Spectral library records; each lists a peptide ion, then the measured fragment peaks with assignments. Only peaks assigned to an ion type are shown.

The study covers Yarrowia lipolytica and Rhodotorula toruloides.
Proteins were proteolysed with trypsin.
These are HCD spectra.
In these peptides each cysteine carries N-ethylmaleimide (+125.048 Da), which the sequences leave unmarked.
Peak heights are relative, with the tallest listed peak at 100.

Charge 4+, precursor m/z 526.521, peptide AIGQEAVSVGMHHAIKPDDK
(110.070,5) [imm H]
(129.101,6) [y1-H2O]
(147.112,6) [y1]
(157.133,80) [a2]
(185.127,18) [b2]
(186.086,29) [internal-GQ]
(242.149,8) [b3]
(262.139,19) [y2]
(315.129,9) [internal-GQE]
(386.166,9) [internal-GQEA]
(474.219,21) [y4]
(478.911,6) [y13³⁺]
(499.249,6) [b5]
(511.928,4) [y14³⁺]
(530.780,7) [y9²⁺]
(570.288,8) [b6]
(596.301,4) [y10²⁺]
(602.317,7) [y5]
(624.811,48) [y11²⁺]
(640.320,21) [y18³⁺]
(674.345,19) [y12²⁺]
(708.857,8) [y13-H2O²⁺]
(717.861,100) [y13²⁺]
(758.396,5) [y14-H2O²⁺]
(767.396,44) [y14²⁺]
(786.436,5) [y7]
(793.906,5) [y15-H2O²⁺]
(802.914,37) [y15²⁺]
(858.429,14) [y16-H2O²⁺]
(867.434,66) [y16²⁺]
(923.491,7) [y8]
(1060.554,6) [y9]
Certainty: 99%